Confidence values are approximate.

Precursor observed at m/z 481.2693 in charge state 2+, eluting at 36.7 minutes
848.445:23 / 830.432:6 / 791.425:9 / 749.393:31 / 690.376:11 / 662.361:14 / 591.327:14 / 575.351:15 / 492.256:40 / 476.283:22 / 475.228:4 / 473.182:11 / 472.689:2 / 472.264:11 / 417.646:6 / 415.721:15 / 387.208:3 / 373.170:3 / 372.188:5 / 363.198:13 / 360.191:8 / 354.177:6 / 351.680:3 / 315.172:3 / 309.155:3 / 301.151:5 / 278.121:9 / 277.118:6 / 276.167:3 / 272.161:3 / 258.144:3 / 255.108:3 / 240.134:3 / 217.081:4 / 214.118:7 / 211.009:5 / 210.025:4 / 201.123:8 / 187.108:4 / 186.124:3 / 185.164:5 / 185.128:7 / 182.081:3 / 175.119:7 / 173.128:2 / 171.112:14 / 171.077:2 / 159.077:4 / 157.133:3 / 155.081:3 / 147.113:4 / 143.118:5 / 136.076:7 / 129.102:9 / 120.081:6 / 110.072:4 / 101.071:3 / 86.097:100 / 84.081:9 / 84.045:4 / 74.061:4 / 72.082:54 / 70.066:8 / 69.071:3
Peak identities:
175.119  y1 +R
276.167  y2 +T
363.198  y3 +S
476.283  y4 +L
575.351  y5 +V
690.376  y6 +D
791.425  y7 +T
848.445  y8 +G
171.112  b2 +IG
272.161  b3 +T
387.208  y7-H2O++
830.432  y8-H2O
415.721  y8-H2O++
143.118  a2
472.264  prec-H2O++
159.077  internal GT
173.128  internal LS-CO
201.123  internal LS
217.081  internal TD
373.170  internal GTDV
72.082  Imm-V
74.061  Imm-T
86.097  Imm-L/I
Best hit: IGTDVLSTR
Estimated confidence: 99%
Mods: none
Mass error: +0.0 ppm
Matched intensity: 55%
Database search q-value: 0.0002
Source protein: Mast cell carboxypeptidase A (CPA3, P15088)
Position in protein: 333-341
Order not shown by the fragments: none

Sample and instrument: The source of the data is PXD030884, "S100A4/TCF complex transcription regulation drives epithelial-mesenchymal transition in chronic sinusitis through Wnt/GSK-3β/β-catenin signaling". The specimen is from Homo sapiens. Experimental condition: material: nasal mucosa tissue; clinical group: chronic rhinosinusitis. The sample was digested using trypsin. Mass spectrometer: Q Exactive HF. Fragmentation method: HCD.